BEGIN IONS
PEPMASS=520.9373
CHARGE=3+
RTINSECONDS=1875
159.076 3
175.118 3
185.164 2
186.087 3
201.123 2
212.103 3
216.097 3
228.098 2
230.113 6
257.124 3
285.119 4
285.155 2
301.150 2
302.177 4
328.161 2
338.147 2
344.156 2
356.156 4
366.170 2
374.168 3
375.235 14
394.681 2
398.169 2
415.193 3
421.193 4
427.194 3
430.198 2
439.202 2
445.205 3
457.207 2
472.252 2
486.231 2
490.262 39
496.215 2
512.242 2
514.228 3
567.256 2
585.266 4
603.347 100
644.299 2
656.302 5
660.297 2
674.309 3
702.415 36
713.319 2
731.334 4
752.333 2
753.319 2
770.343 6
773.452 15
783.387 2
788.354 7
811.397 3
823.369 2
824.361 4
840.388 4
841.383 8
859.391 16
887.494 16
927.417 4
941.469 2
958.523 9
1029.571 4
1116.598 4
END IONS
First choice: GASSAASAANAVIDTVR
Confidence: 0.99
Modified residues: none; Formula: C63H109N21O25; Error: -0.2 ppm; Organism: Ferrimicrobium acidiphilum
Matched peaks: 159.076: int AS; 175.118: y1+; 186.087: int AN; 201.123: int TV; 212.103: int SAA-H2O; 216.097: b3+; 230.113: int SAA; 257.124: int AAN; 285.119: b4-H2O+; 285.155: int NAV; 301.150: int AASA; 302.177: y5++; 328.161: int AANA; 344.156: int SAAN; 356.156: b5-H2O+; 374.168: b5+; 375.235: y3+; 427.194: b6-H2O+; 445.205: b6+; 472.252: y4-H2O+; 490.262: y4+; 514.228: b7-H2O+; 585.266: b8-H2O+; 603.347: y5+; 656.302: b9-H2O+; 674.309: b9+; 702.415: y6+; 770.343: b10-H2O+; 773.452: y7+; 788.354: b10+; 841.383: b11-H2O+; 859.391: b11+; 887.494: y8+; 958.523: y9+; 1029.571: y10+; 1116.598: y11+

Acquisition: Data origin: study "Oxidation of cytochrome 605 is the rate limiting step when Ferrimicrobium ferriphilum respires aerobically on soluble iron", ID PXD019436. In terms of species, the sample is from Ferrimicrobium acidiphilum DSM 19497. Conditions of this sample: strain: DSM 19497; material: cells. Enzymatic digestion was performed using trypsin. The peptide ions were fragmented by HCD; the mass spectrometer was Orbitrap Fusion.